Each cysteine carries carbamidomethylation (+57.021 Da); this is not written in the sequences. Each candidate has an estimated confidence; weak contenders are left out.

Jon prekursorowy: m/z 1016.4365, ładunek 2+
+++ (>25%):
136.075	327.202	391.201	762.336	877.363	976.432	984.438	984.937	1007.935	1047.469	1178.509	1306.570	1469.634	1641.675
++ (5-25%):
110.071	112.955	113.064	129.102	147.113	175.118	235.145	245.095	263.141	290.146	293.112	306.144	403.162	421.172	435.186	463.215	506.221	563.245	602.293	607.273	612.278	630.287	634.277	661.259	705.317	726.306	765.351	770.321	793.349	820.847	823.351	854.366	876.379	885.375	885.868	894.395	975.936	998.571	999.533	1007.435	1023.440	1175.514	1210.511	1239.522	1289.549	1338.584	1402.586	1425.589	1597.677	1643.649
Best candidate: AAYEQYQMAVDGAQSEDR (highly likely, 90%)
Modifications: none | Molecular formula: C84H126N24O33S | Calculated monoisotopic mass: 2030.8640 Da | Precursor error: -2.7 ppm | Explained intensity: 50% | Bond coverage: 14 of 17 | Order not fixed by the main ion series: A1-Y3, S15-E16
Interpreted peaks:
175.118 y1
290.146 y2
506.221 y4
634.277 y5
705.317 y6
762.336 y7
877.363 y8
976.432 y9
1047.469 y10
1178.509 y11
1306.570 y12
1469.634 y13
1597.677 y14
306.144 b3
435.186 b4
563.245 b5
726.306 b6
854.366 b7
1289.549 y12-NH3
1007.435 parent-H2O++
293.112 internal-YE
403.162 internal-YEQ-H2O
421.172 internal-YEQ
136.075 immonium Y
1007.935 parent-H2O++ 13C

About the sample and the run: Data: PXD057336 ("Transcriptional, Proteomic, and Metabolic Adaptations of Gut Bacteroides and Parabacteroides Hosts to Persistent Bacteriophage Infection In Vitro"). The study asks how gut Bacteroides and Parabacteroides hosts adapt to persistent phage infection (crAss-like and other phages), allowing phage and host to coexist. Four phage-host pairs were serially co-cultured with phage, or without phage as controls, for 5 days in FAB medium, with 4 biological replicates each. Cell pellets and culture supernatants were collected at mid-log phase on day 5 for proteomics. enzyme=trypsin. Fragmentation was carried out by HCD, with Orbitrap Exploris 480 as the instrument.